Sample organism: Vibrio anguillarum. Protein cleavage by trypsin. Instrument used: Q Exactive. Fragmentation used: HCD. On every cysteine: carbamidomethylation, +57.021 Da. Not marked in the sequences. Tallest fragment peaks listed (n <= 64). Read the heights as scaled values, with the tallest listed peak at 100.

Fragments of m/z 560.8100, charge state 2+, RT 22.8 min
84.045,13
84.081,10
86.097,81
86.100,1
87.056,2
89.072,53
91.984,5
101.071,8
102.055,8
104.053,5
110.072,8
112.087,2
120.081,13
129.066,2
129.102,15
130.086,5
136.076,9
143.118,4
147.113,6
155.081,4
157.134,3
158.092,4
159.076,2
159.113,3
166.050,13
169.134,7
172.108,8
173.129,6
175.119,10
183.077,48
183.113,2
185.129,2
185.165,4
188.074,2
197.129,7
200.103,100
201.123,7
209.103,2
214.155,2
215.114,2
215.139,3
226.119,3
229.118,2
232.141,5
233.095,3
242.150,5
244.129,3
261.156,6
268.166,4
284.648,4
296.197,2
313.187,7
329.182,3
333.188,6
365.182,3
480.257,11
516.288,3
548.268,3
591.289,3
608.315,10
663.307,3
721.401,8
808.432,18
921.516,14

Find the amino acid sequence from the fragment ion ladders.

The precursor has m/z 560.8100 and charge 2+, which gives a neutral mass of 1119.605 Da.

The y ladder begins at 19.018 (water plus a proton) and is read from the C-terminus:
y1 175.119: +156.101 = R
y2 232.141: +57.022 = G
y3 333.188: +101.047 = T
y4 480.257: +147.069 = F
y5 608.315: +128.058 = Q
y6 721.401: +113.086 = L/I
y7 808.432: +87.031 = S
y8 921.516: +113.084 = L/I
From the final y ion to the full peptide (MH+): 199.10 = a gap (could be A + Q, in either order)

Stepping through the b ions from the N-terminus, beginning from a proton (1.007):
b2 200.103: +199.096 = a gap (could be A + Q, in either order)
b3 313.187: +113.084 = L/I

These steps get as far as <gap 199.096>LSLQFTGR, leaving the gaps open. L = Leu or Ile.

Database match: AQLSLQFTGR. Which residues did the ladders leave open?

The gap of 199.096 is AQ, calculated 199.096.
Whole peptide: calculated 1119.604 Da, measured 1119.605.

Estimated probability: 0.99
Matched peaks: 175.119 [y1], 232.141 [y2], 333.188 [y3], 480.257 [y4], 608.315 [y5], 721.401 [y6], 808.432 [y7], 921.516 [y8], 200.103 [b2], 313.187 [b3], 158.092 [y1-NH3], 215.114 [y2-NH3], 591.289 [y5-NH3], 516.288 [y9-H2O 2+], 183.077 [b2-NH3], 172.108 [a2], 159.076 [internal TG], 173.129 [internal LS-CO], 183.113 [internal LS-H2O], 201.123 [internal LS], 214.155 [internal QL-CO], 242.150 [internal QL], 329.182 [internal QLS], 84.045 [immonium Q-NH3], 86.097 [immonium L/I], 101.071 [immonium Q], 112.087 [immonium R-NH3], 120.081 [immonium F]